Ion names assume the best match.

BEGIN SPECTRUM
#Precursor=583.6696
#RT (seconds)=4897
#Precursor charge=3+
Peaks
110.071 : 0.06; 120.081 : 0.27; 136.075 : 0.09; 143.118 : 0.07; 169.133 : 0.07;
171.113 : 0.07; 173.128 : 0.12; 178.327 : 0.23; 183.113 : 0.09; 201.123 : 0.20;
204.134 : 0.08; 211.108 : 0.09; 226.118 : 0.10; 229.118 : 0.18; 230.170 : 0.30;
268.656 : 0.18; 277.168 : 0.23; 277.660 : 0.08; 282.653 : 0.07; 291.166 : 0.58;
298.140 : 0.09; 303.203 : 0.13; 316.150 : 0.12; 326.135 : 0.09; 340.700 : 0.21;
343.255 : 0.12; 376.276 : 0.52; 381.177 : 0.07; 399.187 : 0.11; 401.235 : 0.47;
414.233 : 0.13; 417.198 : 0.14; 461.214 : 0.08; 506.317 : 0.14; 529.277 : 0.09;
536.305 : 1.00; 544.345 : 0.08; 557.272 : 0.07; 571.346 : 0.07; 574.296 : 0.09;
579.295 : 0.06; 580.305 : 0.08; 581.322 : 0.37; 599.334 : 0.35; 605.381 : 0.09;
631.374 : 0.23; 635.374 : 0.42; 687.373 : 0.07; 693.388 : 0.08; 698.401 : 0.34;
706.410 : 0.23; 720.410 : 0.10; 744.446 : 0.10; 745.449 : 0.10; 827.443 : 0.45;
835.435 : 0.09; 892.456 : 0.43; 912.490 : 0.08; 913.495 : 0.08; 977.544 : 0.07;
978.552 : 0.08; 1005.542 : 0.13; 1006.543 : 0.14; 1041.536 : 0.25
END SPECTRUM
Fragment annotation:
376.28 → y1
536.31 → y2
268.66 → y2^2+
635.37 → y3
706.41 → y4
461.21 → b5
574.30 → b6
687.37 → b7
557.27 → b6-NH3
912.49 → b10-H2O
120.08 → imm. F
230.17 → whole tag
913.50 → b10-H2O isotope
Best candidate: FGANAILGVSLAVC(cam)K(tmt) - 99%
Mods: carbamidomethylation on C14 and a TMT 6/10/11-plex tag on K15 | Elemental formula: C76[13C]4H134N19[15N]O21S | Error: +0.7 ppm | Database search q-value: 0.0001 | Precursor neutral mass: 1747.987 Da | Order not shown by the fragments: F1-A5, G8-L11

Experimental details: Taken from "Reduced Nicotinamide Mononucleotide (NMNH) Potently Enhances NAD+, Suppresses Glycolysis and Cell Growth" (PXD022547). Sample source (organism): Homo sapiens. Experimental condition: material: cultured cells. Digestion: trypsin. Measured on Orbitrap Fusion Lumos (HCD).